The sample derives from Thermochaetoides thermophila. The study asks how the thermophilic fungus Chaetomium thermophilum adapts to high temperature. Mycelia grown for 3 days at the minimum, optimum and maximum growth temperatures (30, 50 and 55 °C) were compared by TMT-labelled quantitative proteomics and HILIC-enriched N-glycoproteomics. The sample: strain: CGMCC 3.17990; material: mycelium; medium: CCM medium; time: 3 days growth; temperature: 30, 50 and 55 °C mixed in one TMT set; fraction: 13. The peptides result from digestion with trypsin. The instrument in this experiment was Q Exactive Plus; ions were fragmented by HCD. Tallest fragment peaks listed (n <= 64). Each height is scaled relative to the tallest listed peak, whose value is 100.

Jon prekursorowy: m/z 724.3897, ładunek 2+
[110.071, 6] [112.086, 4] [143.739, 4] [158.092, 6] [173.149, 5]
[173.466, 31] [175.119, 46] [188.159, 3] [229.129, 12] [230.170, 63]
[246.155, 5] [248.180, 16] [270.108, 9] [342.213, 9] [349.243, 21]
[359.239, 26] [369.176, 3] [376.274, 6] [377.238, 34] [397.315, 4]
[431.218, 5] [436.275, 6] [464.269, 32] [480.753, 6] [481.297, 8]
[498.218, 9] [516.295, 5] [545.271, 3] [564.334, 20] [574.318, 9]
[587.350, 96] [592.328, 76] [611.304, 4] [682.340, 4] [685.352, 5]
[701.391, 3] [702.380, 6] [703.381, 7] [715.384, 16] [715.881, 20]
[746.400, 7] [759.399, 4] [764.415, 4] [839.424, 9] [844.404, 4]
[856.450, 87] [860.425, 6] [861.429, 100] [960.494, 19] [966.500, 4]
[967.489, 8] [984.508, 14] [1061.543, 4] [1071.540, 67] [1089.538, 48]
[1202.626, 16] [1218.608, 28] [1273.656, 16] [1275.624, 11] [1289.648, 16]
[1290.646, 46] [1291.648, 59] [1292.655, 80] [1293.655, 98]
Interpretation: (tmt)-FSQPGDVELAR (confidence 0.99)
Modified residues: a TMT 6/10/11-plex tag on the N-terminus; Molecular formula: C61[13C]4H103N16[15N]O20; Monoisotopic mass: 1446.7670 Da; Mass error: -1.5 ppm; Intensity explained: 67%; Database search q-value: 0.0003; Species: Chaetomium thermophilum; Precursor neutral mass: 1446.765 Da
Ions assigned:
112.086 immonium R-NH3
158.092 y1-NH3
175.119 y1
229.129 y2-NH3
230.170 intact tag
246.155 y2
270.108 internal PGD
342.213 y3-NH3
349.243 a1
359.239 y3
369.176 internal PGDV
377.238 b1
436.275 a2
464.269 b2
498.218 internal PGDVE
564.334 a3
574.318 b3-H2O
587.350 y5
592.328 b3
611.304 internal PGDVEL
685.352 y6-NH3
702.380 y6
715.384 precursor-H2O++
715.881 precursor-NH3++
746.400 b5
759.399 y7
839.424 y8-NH3
844.404 b6-NH3
856.450 y8
861.429 b6
960.494 b7
966.500 y9-H2O
967.489 y9-NH3
984.508 y9
1061.543 a8
1071.540 y10
1089.538 b8
1202.626 b9
1273.656 b10